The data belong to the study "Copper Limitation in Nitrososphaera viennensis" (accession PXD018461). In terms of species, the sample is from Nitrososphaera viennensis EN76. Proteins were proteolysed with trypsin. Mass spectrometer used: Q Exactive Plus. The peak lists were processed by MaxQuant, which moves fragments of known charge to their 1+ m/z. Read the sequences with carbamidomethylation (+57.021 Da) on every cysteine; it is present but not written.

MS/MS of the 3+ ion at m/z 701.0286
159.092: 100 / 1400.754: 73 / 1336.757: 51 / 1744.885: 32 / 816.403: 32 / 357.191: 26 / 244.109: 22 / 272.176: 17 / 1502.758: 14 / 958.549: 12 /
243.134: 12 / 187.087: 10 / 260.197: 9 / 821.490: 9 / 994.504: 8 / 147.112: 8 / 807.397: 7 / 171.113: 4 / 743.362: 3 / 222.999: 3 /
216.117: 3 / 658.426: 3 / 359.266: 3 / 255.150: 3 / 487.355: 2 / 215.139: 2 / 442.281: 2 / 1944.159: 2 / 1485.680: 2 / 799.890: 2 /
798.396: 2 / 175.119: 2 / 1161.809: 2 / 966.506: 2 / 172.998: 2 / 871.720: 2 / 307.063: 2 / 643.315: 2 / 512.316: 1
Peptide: LGWIEADDKDHYGNKVIK
Chance of being right: 0.99
Modifications: none
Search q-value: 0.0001
Species: Nitrososphaera viennensis
Neutral mass: 2100.064 Da
Peak labels:
147.112,y1
159.092,imm W
171.113,b2
215.139,internal IE-CO
243.134,internal IE
244.109,internal GW
260.197,y2
357.191,b3
359.266,y3
487.355,y4
658.426,y6
743.362,y13-NH3++
807.397,y14-H2O++
816.403,y14++
821.490,y7
958.549,y8
994.504,y17++
1502.758,y13
1744.885,y15